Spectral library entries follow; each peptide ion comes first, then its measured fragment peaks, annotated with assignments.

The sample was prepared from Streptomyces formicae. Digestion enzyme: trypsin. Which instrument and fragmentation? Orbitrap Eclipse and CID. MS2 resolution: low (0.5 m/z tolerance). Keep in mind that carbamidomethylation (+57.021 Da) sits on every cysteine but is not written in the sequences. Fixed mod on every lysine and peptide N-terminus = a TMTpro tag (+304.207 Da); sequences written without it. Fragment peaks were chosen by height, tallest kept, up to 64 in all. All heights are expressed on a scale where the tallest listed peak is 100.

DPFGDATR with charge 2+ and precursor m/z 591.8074
175.02 = 1.2
329.16 = 1.1
347.20 = 23.4 (y(3))
347.65 = 1.2
348.27 = 1.0
419.11 = 2.2
420.19 = 83.3 (b(1))
421.19 = 1.4 (b(1) M+1)
454.20 = 1.2
556.54 = 1.2
557.28 = 2.0
560.80 = 1.0
564.29 = 1.0
565.42 = 2.0
569.78 = 2.2
570.71 = 1.6
576.92 = 1.1
582.77 = 6.2 (prec-H2O 2+)
622.24 = 1.5
664.20 = 1.5
762.97 = 2.1
763.40 = 100.0 (y(7))
764.39 = 7.0 (y(7) M+1)
808.32 = 1.1
809.36 = 1.3
809.85 = 1.1
836.37 = 29.5 (b(5))
837.24 = 1.3 (b(5) M+1)
837.60 = 1.1
907.43 = 3.0 (b(6))
953.45 = 3.1
1008.48 = 3.3 (b(7))
1009.44 = 1.4 (b(7) M+1)
1021.51 = 1.5
1022.51 = 2.8
1024.47 = 1.8
1025.48 = 4.0
1026.46 = 13.2
1027.43 = 19.2
1028.54 = 5.0
1055.42 = 1.0
ID confidence: very strong

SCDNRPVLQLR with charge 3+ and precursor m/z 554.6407
271.10 = 1.4
363.33 = 1.0
392.30 = 1.3
455.22 = 1.4
469.16 = 8.1 (b(5) 2+)
469.71 = 2.6
481.23 = 1.1
489.34 = 1.2
489.76 = 1.4
490.19 = 1.6
498.29 = 100.0 (y(8) 2+)
498.81 = 32.6
499.32 = 2.5
502.30 = 1.1
519.61 = 2.7
519.98 = 1.8
523.60 = 1.1
527.86 = 1.1
528.54 = 27.9
529.45 = 1.7
530.56 = 1.6
533.27 = 1.8
533.88 = 5.9
536.83 = 2.0
543.36 = 1.1
545.56 = 3.3
548.57 = 2.2
548.88 = 1.3
567.15 = 1.1
623.86 = 2.2 (b(8) 2+)
624.29 = 1.7
667.24 = 51.3 (b(3))
668.30 = 8.5 (b(3) M+1)
687.83 = 5.3 (b(9) 2+)
688.33 = 3.1
725.39 = 10.1 (y(6))
726.44 = 2.2 (y(6) M+1)
742.97 = 1.2
744.37 = 5.4 (b(10) 2+)
744.86 = 2.3
745.40 = 1.2
751.33 = 10.3
751.81 = 4.6
752.30 = 6.3
752.85 = 12.5
753.38 = 8.0 (a(4))
753.84 = 3.9
754.37 = 8.5
754.98 = 2.8
765.80 = 1.6
766.28 = 1.1
766.79 = 2.1
767.32 = 1.2
ID confidence: very strong

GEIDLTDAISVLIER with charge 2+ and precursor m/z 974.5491
491.29 = 18.5 (b(2))
530.29 = 4.0 (y(4))
576.40 = 6.6 (a(3))
604.38 = 18.6 (b(3))
716.34 = 7.0 (y(6))
718.31 = 4.7
719.40 = 67.5 (b(4))
720.40 = 12.1 (b(4) M+1)
728.36 = 4.8
791.69 = 9.4
792.16 = 5.5
827.45 = 5.8
832.43 = 8.7 (b(5))
845.48 = 6.4
853.42 = 8.0
861.43 = 12.3
898.94 = 4.2
900.54 = 44.7 (y(8))
901.47 = 12.6 (y(8) M+1)
913.91 = 4.8
915.34 = 4.7
922.39 = 6.0
924.97 = 4.4
930.41 = 3.9
935.61 = 4.0
937.25 = 3.9
939.33 = 6.0
939.75 = 14.4
943.58 = 4.9
946.52 = 4.2
948.33 = 4.0
951.45 = 4.3
952.49 = 6.6
953.73 = 4.0
956.59 = 20.9
957.50 = 5.5
1030.67 = 5.8 (b(7)-H2O)
1048.51 = 29.7 (b(7))
1049.42 = 3.9 (b(7) M+1)
1116.62 = 10.7 (y(10))
1119.65 = 5.5 (b(8))
1229.68 = 100.0 (y(11))
1230.64 = 37.8 (y(11) M+1)
1231.48 = 3.9
1232.61 = 9.1 (b(9))
1233.59 = 4.4 (b(9) M+1)
1326.65 = 3.9 (y(12)-H2O)
1327.66 = 4.9 (y(12)-NH3)
1344.67 = 43.8 (y(12))
1345.72 = 16.4 (y(12) M+1)
1400.76 = 5.3 (b(11)-H2O)
1418.71 = 4.2 (b(11))
1457.77 = 17.7 (y(13))
1458.76 = 4.6 (y(13) M+1)
1773.89 = 7.3 (b(14))
1786.87 = 4.8
1787.85 = 27.0
1788.89 = 12.7
1789.96 = 10.6
1790.92 = 15.6
1791.95 = 9.1
1792.88 = 13.3
1793.90 = 14.6
1794.86 = 5.1
ID confidence: very strong